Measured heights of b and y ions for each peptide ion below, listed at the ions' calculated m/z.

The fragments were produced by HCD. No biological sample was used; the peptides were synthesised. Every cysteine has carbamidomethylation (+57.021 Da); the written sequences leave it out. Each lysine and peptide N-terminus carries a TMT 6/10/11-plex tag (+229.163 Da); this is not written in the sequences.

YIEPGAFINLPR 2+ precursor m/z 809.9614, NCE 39
pic 175.119 / 1200 "y1"
pic 272.172 / 3401 "y2"
pic 385.256 / 1000 "y3"
pic 393.234 / 10000 "b1"
pic 492.785 / 100 "y9++"
pic 499.299 / 600 "y4"
pic 506.318 / 4099 "b2"
pic 612.383 / 400 "y5"
pic 635.360 / 5498 "b3"
pic 732.413 / 200 "b4"
pic 759.451 / 300 "y6"
pic 789.434 / 900 "b5"
pic 830.488 / 200 "y7"
pic 860.472 / 2500 "b6"
pic 887.510 / 400 "y8"
pic 984.562 / 6499 "y9"
pic 1007.540 / 1801 "b7"
pic 1113.605 / 1700 "y10"
pic 1120.624 / 400 "b8"
pic 1226.689 / 1700 "y11"
pic 1234.667 / 600 "b9"
pic 1347.751 / 200 "b10"
pic 1444.804 / 200 "b11"

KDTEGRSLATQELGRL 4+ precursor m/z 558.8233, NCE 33
pic 132.102 / 900 "y1"
pic 294.218 / 1200 "b1++"
pic 345.224 / 1700 "y3"
pic 351.731 / 10000 "b2++"
pic 358.208 / 300 "y6++"
pic 382.561 / 2000 "b6+++"
pic 402.255 / 800 "b3++"
pic 408.732 / 300 "y7++"
pic 411.572 / 800 "b7+++"
pic 449.266 / 700 "b8+++"
pic 458.309 / 2900 "y4"
pic 466.776 / 2900 "b4++"
pic 472.945 / 900 "b9+++"
pic 506.628 / 1300 "b10+++"
pic 544.309 / 3101 "y10++"
pic 549.314 / 3000 "b11+++"
pic 587.351 / 2100 "y5"
pic 592.328 / 7002 "b12+++"
pic 630.023 / 1700 "b13+++"
pic 649.030 / 1700 "b14+++"
pic 650.870 / 3201 "y12++"
pic 715.410 / 1801 "y6"
pic 759.438 / 1000 "b10++"
pic 765.915 / 4199 "y14++"
pic 816.457 / 1100 "y7"
pic 823.429 / 500 "y15++"
pic 887.495 / 800 "y8"
pic 887.989 / 600 "b12++"
pic 1000.579 / 400 "y9"

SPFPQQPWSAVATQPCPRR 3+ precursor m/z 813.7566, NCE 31
pic 175.119 / 1400 "y1"
pic 317.202 / 4199 "b1"
pic 343.182 / 600 "y5++"
pic 407.211 / 200 "y6++"
pic 428.273 / 200 "y3"
pic 493.253 / 400 "y8++"
pic 542.788 / 500 "y9++"
pic 561.323 / 6299 "b3"
pic 578.306 / 300 "y10++"
pic 621.822 / 500 "y11++"
pic 685.356 / 1500 "y5"
pic 786.435 / 3201 "b5"
pic 827.418 / 600 "y14++"
pic 891.447 / 300 "y15++"
pic 914.493 / 8501 "b6"
pic 939.973 / 4600 "y16++"
pic 985.500 / 1200 "y8"
pic 1013.507 / 600 "y17++"
pic 1062.034 / 10000 "y18++"
pic 1084.568 / 800 "y9"
pic 1133.075 / 1801 "b18++"
pic 1155.605 / 900 "y10"
pic 1197.625 / 300 "b8"
pic 1242.637 / 1000 "y11"
pic 1284.657 / 200 "b9"
pic 1355.695 / 500 "b10"
pic 1428.716 / 300 "y12"
pic 1454.763 / 300 "b11"
pic 1525.769 / 1400 "y13"

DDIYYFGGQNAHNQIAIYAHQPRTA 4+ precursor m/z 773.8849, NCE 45
pic 345.197 / 1200 "b1"
pic 347.204 / 200 "y3"
pic 355.191 / 300 "y6++"
pic 444.257 / 2800 "y4"
pic 460.224 / 10000 "b2"
pic 472.241 / 100 "y8++"
pic 572.315 / 1600 "y5"
pic 573.308 / 5098 "b3"
pic 709.374 / 1700 "y6"
pic 736.371 / 4199 "b4"
pic 780.411 / 800 "y7"
pic 805.875 / 200 "b12++"
pic 862.897 / 400 "b13++"
pic 899.435 / 1801 "b5"
pic 926.926 / 300 "b14++"
pic 943.474 / 1100 "y8"
pic 1046.503 / 400 "b6"
pic 1056.558 / 400 "y9"
pic 1103.525 / 300 "b7"
pic 1127.596 / 600 "y10"
pic 1160.546 / 100 "b8"
pic 1240.680 / 100 "y11"
pic 1288.605 / 100 "b9"
pic 1368.738 / 200 "y12"
pic 1402.648 / 200 "b10"
pic 1473.685 / 200 "b11"
pic 1482.781 / 200 "y13"

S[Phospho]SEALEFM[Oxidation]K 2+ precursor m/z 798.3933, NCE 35
pic 376.276 / 10000 "y1"
pic 397.169 / 5000 "b1"
pic 484.201 / 400 "b2"
pic 523.311 / 1600 "y2"
pic 613.243 / 3401 "b3"
pic 670.380 / 2600 "y3"
pic 684.280 / 2600 "b4"
pic 797.364 / 2700 "b5"
pic 799.422 / 1899 "y4"
pic 912.506 / 800 "y5"
pic 926.407 / 3101 "b6"
pic 983.543 / 1300 "y6"
pic 1073.475 / 800 "b7"
pic 1199.618 / 800 "y8"

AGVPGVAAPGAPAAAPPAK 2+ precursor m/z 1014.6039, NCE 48
pic 301.207 / 3101 "b1"
pic 358.229 / 10000 "b2"
pic 376.276 / 2600 "y1"
pic 447.313 / 700 "y2"
pic 457.297 / 6802 "b3"
pic 544.366 / 3701 "y3"
pic 554.350 / 200 "b4"
pic 611.371 / 2100 "b5"
pic 641.418 / 4299 "y4"
pic 710.440 / 1400 "b6"
pic 712.456 / 400 "y5"
pic 781.477 / 1200 "b7"
pic 852.514 / 600 "b8"

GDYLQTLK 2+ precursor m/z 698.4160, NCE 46
pic 287.192 / 900 "b1"
pic 376.276 / 2300 "y1"
pic 402.219 / 10000 "b2"
pic 489.360 / 1000 "y2"
pic 565.282 / 4199 "b3"
pic 590.407 / 900 "y3"
pic 678.366 / 2100 "b4"
pic 718.466 / 300 "y4"
pic 806.425 / 1600 "b5"
pic 831.550 / 100 "y5"
pic 907.472 / 300 "b6"